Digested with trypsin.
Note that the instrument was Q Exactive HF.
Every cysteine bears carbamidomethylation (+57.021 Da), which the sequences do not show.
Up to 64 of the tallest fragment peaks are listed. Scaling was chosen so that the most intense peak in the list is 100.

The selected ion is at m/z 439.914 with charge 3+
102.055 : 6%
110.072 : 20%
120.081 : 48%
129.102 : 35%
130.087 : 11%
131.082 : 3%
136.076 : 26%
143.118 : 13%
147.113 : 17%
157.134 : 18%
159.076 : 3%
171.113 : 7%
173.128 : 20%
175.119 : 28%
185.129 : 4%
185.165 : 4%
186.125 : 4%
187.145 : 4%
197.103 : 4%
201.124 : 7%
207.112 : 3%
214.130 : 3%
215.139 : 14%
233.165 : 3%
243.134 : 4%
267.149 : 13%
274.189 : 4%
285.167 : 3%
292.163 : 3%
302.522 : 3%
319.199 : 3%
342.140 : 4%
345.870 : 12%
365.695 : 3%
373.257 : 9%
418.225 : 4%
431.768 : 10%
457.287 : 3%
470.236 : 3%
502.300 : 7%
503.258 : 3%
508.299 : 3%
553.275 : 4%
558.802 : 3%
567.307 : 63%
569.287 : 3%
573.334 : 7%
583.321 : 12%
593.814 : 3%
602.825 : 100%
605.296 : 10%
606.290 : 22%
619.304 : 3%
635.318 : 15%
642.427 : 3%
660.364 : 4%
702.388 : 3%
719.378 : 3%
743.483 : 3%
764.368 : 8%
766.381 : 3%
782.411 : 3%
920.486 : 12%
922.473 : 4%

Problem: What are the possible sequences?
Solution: LAGRPYSAEVVR (99%)

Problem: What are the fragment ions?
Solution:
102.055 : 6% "E immonium"
110.072 : 20% "unknown"
120.081 : 48% "unknown"
129.102 : 35% "unknown"
130.087 : 11% "unknown"
131.082 : 3% "int. SA-28"
136.076 : 26% "Y immonium"
143.118 : 13% "unknown"
147.113 : 17% "unknown"
157.134 : 18% "a2"
159.076 : 3% "int. SA"
171.113 : 7% "unknown"
173.128 : 20% "unknown"
175.119 : 28% "y1"
185.129 : 4% "b2"
185.165 : 4% "unknown"
186.125 : 4% "unknown"
187.145 : 4% "unknown"
197.103 : 4% "unknown"
201.124 : 7% "unknown"
207.112 : 3% "unknown"
214.130 : 3% "int. GR"
215.139 : 14% "unknown"
233.165 : 3% "unknown"
243.134 : 4% "unknown"
267.149 : 13% "unknown"
274.189 : 4% "y2"
285.167 : 3% "int. AGR"
292.163 : 3% "unknown"
302.522 : 3% "unknown"
319.199 : 3% "unknown"
342.140 : 4% "unknown"
345.870 : 12% "unknown"
365.695 : 3% "unknown"
373.257 : 9% "y3"
418.225 : 4% "unknown"
431.768 : 10% "unknown"
457.287 : 3% "unknown"
470.236 : 3% "unknown"
502.300 : 7% "y4"
503.258 : 3% "unknown"
508.299 : 3% "unknown"
553.275 : 4% "unknown"
558.802 : 3% "unknown"
567.307 : 63% "y10^2"
569.287 : 3% "unknown"
573.334 : 7% "y5"
583.321 : 12% "unknown"
593.814 : 3% "y11-18^2"
602.825 : 100% "y11^2"
605.296 : 10% "unknown"
606.290 : 22% "unknown"
619.304 : 3% "unknown"
635.318 : 15% "unknown"
642.427 : 3% "unknown"
660.364 : 4% "y6"
702.388 : 3% "unknown"
719.378 : 3% "unknown"
743.483 : 3% "unknown"
764.368 : 8% "unknown"
766.381 : 3% "unknown"
782.411 : 3% "unknown"
920.486 : 12% "y8"
922.473 : 4% "unknown"

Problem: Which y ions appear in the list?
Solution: y1, y2, y3, y4, y5, y6, y8, y10 and y11.